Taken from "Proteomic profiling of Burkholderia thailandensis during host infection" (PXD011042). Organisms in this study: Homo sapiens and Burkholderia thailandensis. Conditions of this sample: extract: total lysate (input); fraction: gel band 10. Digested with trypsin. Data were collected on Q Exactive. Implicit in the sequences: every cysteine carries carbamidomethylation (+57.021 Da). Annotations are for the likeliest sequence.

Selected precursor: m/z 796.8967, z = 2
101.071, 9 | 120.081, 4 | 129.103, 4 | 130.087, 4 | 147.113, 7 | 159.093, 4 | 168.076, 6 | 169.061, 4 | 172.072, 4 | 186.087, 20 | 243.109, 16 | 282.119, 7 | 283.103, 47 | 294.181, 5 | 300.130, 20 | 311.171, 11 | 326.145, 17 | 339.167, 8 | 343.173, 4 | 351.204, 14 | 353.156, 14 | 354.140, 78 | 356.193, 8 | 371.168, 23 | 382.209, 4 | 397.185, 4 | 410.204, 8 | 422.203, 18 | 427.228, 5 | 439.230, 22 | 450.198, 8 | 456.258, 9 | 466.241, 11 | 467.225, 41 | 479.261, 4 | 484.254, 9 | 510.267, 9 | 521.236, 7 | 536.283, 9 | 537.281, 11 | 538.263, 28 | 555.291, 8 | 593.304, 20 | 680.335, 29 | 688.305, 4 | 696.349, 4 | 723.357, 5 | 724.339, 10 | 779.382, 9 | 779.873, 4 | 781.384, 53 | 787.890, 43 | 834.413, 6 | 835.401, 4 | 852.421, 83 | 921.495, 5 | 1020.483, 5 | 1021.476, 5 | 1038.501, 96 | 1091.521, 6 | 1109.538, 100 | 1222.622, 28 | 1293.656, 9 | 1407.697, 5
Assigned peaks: 101.07 is a1, 120.08 is immonium F, 129.10 is y1-H2O, 130.09 is y1-NH3, 147.11 is y1, 159.09 is immonium W, 168.08 is b2-H2O, 169.06 is b2-NH3, 172.07 is internal GN, 186.09 is b2, 243.11 is internal GNA, 282.12 is b3-H2O, 283.10 is b3-NH3, 294.18 is y2, 300.13 is b3, 343.17 is a4, 351.20 is y3, 353.16 is b4-H2O, 354.14 is b4-NH3, 356.19 is internal GNAL, 371.17 is b4, 456.26 is a5, 466.24 is b5-H2O, 467.23 is b5-NH3, 479.26 is y4, 484.25 is b5, 536.28 is y5, 537.28 is b6-H2O, 538.26 is b6-NH3, 555.29 is b6, 593.30 is y6, 680.34 is y7, 723.36 is b7-H2O, 724.34 is b7-NH3, 781.38 is y8, 787.89 is prec-H2O++, 834.41 is y9-H2O, 835.40 is y9-NH3, 852.42 is y9, 1020.48 is y10-H2O, 1021.48 is y10-NH3, 1038.50 is y10, 1091.52 is y11-H2O, 1109.54 is y11, 1222.62 is y12, 1293.66 is y13, 1407.70 is y14
Putative peptide: QGNALAWATSGGQGFK, secure
Precursor mass error: +2.9 ppm
Backbone bonds with an ion: 14 of 15
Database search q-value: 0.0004
Protein: Small ribosomal subunit protein uS11 (rpsK, Q2SU51)
Order not shown by the fragments: Q1-G2